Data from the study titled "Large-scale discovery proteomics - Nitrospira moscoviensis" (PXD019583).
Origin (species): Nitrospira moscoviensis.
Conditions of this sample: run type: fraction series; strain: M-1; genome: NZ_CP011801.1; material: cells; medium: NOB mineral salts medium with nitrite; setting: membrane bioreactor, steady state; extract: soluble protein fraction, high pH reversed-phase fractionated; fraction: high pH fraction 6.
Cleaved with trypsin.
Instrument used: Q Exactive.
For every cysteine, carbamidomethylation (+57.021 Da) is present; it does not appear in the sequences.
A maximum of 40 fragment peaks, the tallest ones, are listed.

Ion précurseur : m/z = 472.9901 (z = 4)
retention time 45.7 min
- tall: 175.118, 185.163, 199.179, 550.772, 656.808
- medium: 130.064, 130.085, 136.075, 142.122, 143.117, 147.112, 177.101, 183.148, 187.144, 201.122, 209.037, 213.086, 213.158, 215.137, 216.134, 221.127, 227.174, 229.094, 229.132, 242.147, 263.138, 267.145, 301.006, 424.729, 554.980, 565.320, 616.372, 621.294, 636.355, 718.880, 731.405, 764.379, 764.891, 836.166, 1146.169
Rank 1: LTFSKPDHDRFPCLR, probability 90%
Molecular formula: C84H129N25O23S
Monoisotopic mass: 1887.9414 Da
Error: -5.3 ppm
Intensity explained: 29%
Bond coverage: 6 of 14
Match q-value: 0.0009
Protein: 1-deoxy-D-xylulose 5-phosphate reductoisomerase (dxr, A0A0K2GA35)
Neutral mass: 1887.931 Da
Residues whose order the peaks leave open: L1-T2, S4-K5, P6-D7, H8-D9, R10-L14
Matched peaks: 175.118 y1; 187.144 a2; 215.137 b2; 424.729 y6(2+); 550.772 y8(2+); 656.808 y10(2+); 764.379 y12(2+)